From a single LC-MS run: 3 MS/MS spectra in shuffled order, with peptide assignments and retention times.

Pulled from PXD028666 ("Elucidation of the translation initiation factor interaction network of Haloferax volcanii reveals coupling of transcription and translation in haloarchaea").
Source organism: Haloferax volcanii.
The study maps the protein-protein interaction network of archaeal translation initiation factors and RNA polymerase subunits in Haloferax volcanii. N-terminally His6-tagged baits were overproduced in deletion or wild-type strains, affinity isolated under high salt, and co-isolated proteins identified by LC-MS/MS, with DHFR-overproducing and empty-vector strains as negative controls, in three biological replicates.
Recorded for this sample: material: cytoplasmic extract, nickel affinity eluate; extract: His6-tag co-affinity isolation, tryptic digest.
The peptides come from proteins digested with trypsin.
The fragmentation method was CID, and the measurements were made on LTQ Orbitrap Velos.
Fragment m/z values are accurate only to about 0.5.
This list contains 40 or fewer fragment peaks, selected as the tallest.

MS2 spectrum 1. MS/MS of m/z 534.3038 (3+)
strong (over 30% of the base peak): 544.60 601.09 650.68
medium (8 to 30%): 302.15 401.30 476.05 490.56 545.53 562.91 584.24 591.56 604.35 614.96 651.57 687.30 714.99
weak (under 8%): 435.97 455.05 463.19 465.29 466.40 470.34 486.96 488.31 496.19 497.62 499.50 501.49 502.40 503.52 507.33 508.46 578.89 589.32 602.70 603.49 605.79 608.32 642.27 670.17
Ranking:
#1 DGEVLGVVTKTDVLR (99%)
Interpreted peaks: 502.40 (y4), 603.49 (y5), 544.60 (y10^2), 601.09 (y11^2), 650.68 (y12^2), 714.99 (y13^2), 302.15 (b3), 401.30 (b4)
RT (min): 89.2

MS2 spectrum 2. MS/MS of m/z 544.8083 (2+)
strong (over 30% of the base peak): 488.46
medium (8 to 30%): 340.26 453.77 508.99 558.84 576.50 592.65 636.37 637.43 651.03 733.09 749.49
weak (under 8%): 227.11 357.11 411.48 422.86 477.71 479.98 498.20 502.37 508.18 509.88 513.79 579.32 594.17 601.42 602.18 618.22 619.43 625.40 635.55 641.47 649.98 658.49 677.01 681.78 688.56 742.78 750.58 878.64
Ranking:
#1 IPELGSFAVR (99%)
Interpreted peaks: 636.37 (y6), 749.49 (y7), 878.64 (y8), 488.46 (y9^2), 340.26 (b3), 637.43 (y6 13C), 750.58 (y7 13C)
RT (min): 89.4

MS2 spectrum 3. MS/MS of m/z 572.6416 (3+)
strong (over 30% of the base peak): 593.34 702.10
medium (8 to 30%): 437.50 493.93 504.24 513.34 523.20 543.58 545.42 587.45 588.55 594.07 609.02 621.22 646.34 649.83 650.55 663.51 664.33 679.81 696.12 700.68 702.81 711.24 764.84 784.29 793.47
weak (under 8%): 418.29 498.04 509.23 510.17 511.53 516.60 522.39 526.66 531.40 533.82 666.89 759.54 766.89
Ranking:
#1 MGQTIAAGKVLEVNER (99%)
Interpreted peaks: 646.34 (y5), 759.54 (y6), 493.93 (y8^2), 522.39 (y9^2), 593.34 (y11^2), 700.68 (y13^2), 531.40 (b5), 513.34 (b5-H2O or y9-H2O^2), 649.83 (y12^2 or b13^2)
RT (min): 62.6